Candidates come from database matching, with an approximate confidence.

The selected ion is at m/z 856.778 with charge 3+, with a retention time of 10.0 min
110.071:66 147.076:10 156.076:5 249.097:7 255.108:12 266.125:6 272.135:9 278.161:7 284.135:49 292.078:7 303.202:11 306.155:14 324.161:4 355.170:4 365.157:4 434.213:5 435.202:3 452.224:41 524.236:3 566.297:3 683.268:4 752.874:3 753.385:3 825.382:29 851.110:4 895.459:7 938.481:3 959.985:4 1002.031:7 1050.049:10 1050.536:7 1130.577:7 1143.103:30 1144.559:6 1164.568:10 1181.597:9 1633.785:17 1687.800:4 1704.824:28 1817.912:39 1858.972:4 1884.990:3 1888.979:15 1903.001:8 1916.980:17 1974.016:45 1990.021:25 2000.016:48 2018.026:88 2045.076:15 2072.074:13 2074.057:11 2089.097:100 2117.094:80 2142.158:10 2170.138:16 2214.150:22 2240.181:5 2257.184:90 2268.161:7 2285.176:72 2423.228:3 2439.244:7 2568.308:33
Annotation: y1 +Q 147.076; y2 +H 284.135; y3 +A 355.170; y4 +P 452.224; y17 1858.972; y19 +NV 2072.074; b2 +DR 272.135; b7 825.382; b10 +ISR 1181.597; b13^2+ +PPE 752.874; b14 +E 1633.785; b15 +A 1704.824; b16 +L 1817.912; b17 +V 1916.980; b18 +T 2018.026; b19 +V 2117.094; b20 +P 2214.150; b21 +A 2285.176; b21^2+ 1143.103; y2-18 266.125; y4-18 434.213; y4-17 435.202; b2-17 255.108; b10-17 1164.568; b15-17 1687.800; b18-18 2000.016; b19-18^2+ 1050.049; b19-17^2+ 1050.536; b21-17 2268.161; a17 1888.979; a18 1990.021; a19 2089.097; a21 2257.184; precursor 2568.308; internal PAH 306.155; internal PPEEA 524.236; imm(H) 110.071
Call: DRPQNVDISRPPEEALVTVPAHQ (99%)
Molecular formula: C110H178N34O37; Theoretical neutral mass: 2567.3092 Da; Explained intensity: 83%; Bonds covered: 15 of 22; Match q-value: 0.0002; Neutral mass: 2567.312 Da

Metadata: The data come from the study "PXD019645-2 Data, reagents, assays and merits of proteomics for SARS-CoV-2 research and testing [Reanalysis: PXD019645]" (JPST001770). Proteolytic enzyme: trypsin. Instrument for these spectra: Orbitrap Fusion Lumos.